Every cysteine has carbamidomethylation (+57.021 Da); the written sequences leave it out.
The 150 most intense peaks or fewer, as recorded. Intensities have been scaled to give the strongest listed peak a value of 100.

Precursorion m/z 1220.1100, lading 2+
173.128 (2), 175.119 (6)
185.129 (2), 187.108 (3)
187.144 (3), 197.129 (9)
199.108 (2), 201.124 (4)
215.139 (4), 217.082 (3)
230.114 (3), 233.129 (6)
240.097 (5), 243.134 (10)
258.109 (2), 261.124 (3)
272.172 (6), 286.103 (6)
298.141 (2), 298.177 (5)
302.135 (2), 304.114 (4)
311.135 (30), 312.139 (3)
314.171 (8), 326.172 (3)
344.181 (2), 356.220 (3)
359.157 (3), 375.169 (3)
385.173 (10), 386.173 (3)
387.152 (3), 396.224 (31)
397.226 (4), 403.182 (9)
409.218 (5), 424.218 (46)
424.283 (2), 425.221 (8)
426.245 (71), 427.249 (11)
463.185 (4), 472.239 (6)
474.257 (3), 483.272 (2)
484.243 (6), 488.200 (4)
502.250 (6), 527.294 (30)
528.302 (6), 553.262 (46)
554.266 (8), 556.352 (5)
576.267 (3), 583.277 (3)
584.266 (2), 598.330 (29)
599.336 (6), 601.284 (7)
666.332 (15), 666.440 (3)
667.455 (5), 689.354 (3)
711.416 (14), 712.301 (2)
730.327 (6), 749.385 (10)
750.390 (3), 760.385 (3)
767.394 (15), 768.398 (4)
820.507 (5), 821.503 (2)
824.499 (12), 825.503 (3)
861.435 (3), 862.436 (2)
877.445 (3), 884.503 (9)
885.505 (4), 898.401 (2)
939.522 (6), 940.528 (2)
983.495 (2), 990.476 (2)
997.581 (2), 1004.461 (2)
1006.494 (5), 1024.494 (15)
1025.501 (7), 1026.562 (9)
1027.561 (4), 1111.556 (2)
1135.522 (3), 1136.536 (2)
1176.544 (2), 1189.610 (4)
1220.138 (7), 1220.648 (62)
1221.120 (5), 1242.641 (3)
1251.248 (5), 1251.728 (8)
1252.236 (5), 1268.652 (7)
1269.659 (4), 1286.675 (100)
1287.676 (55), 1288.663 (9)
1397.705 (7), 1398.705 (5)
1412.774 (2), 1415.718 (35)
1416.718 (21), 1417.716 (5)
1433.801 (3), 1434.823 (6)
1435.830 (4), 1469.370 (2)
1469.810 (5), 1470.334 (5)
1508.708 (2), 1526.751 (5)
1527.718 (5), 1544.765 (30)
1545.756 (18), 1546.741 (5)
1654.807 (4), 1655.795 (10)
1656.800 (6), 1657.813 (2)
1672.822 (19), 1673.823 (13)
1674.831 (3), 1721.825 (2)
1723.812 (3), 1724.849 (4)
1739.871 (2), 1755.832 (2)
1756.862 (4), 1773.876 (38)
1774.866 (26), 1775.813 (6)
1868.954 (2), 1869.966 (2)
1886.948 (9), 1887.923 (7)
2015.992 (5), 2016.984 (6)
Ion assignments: 1286.675 (y12), 426.245 (y4), 1287.676 (y12 isotope), 424.218 (b4), 553.262 (b5), 1773.876 (y16), 1415.718 (y13), 396.224 (a4), 311.135 (b3), 1544.765 (y14), 527.294 (y5), 598.330 (y6), 1774.866 (y16 isotope), 1416.718 (y13 isotope), 1672.822 (y15), 1545.756 (y14 isotope), 1024.494 (b9), 767.394 (b7), 711.416 (y7), 1673.823 (y15 isotope), 824.499 (y8), 427.249 (y4 isotope), 1655.795 (y15-NH3), 243.134 (internal IE), 749.385 (b7-H2O), 1886.948 (y17), 197.129 (internal LT-H2O), 1026.562 (y10), 314.171 (internal AIE), 425.221 (b4 isotope), 554.266 (b5 isotope), 1397.705 (y13-H2O), 1268.652 (y12-H2O), 1025.501 (b9 isotope), 1656.800 (y15-NH3 isotope), 2016.984 (y18 isotope), 175.119 (y1), 528.302 (y5 isotope), 599.336 (y6 isotope), 272.172 (y2), 233.129 (internal PY-CO), 472.239 (internal ELTQ), 939.522 (y9), 1526.751 (y14-H2O), 409.218 (y4-NH3), 240.097 (b2), 2015.992 (y18), 1398.705 (y13-H2O isotope), 1417.716 (y13 2nd isotope), 488.200 (internal TQEE), 215.139 (internal LT), 768.398 (b7 isotope), 397.226 (a4 isotope), 1654.807 (y15-H2O), 1269.659 (y12-H2O isotope), 1027.561 (y10 isotope), 463.185 (internal PYSD), 576.267 (internal PYSDI), 356.220 (internal IEL), 387.152 (internal QEE), 359.157 (internal TQE), 187.144 (internal LT-CO), 230.114 (internal TQ), 1674.831 (y15 2nd isotope), 750.390 (b7-H2O isotope), 261.124 (internal PY), 825.503 (y8 isotope), 326.172 (internal ELT-H2O), 689.354 (internal PYSDII), 312.139 (b3 isotope), 877.445 (b8-H2O), 1135.522 (b10-H2O), 258.109 (internal QE), 344.181 (internal ELT), 1657.813 (y15-NH3 2nd isotope), 940.528 (y9 isotope), 199.108 (internal TP), 1869.966 (y17-H2O isotope), 185.129 (internal AI), 1868.954 (y17-H2O)
Interpretation: [Gln->pyro-Glu]-QQAIELTQEEPYSDIIATPGPR
Match confidence: 99%
Modifications: cyclisation to pyroglutamate on the N-terminus
Error: +3.7 ppm
Observed mass: 2438.205 Da

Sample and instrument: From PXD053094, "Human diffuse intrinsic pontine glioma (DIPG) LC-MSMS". The sample derives from Homo sapiens. Enzyme: trypsin. Instrument: Q Exactive HF; fragmentation: HCD.